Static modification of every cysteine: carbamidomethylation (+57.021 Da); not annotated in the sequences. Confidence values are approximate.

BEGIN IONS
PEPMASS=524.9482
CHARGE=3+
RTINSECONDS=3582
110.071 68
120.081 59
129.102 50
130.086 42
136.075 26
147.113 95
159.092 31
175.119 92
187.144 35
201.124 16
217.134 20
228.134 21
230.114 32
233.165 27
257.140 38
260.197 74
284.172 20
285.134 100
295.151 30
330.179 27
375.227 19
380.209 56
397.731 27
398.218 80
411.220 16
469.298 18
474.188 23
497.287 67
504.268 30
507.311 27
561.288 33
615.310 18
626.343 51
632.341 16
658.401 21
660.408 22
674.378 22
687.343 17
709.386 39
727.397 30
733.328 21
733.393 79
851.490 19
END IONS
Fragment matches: y1 +K at 147.113, y2 +I at 260.197, y3 +D at 375.227, y4 +E at 504.268, b2 +HF at 285.134, b3 +L at 398.218, b4 +V at 497.287, y1-H2O at 129.102, y1-NH3 at 130.086, y12-H2O++ at 709.386, b3-H2O at 380.209, a2 at 257.140, TQ internal at 230.114, Imm-H at 110.071, Imm-F at 120.081
Peptide call: HFLVETLTQEDIK [0.99]
PTMs: none
Monoisotopic mass: 1571.8195 Da
Explained intensity: 51%
Cleavages seen: 7 of 12
Source protein: Cytochrome P450 11B2, mitochondrial (CYP11B2, P19099)
Protein positions: 470-482
Neutral mass: 1571.823 Da

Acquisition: The sample derives from Homo sapiens. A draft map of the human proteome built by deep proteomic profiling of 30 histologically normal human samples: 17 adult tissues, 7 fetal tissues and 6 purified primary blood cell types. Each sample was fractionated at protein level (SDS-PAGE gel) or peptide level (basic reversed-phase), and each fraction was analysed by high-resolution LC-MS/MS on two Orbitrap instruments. Sample details: clinical group: histologically normal; time: adult; material: adrenal gland; extract: SDS-PAGE gel protein fractionation; method: gel fractionation, LTQ Orbitrap Elite; fraction: 14. Proteolytic enzyme: trypsin. MS2 fragmentation method: HCD.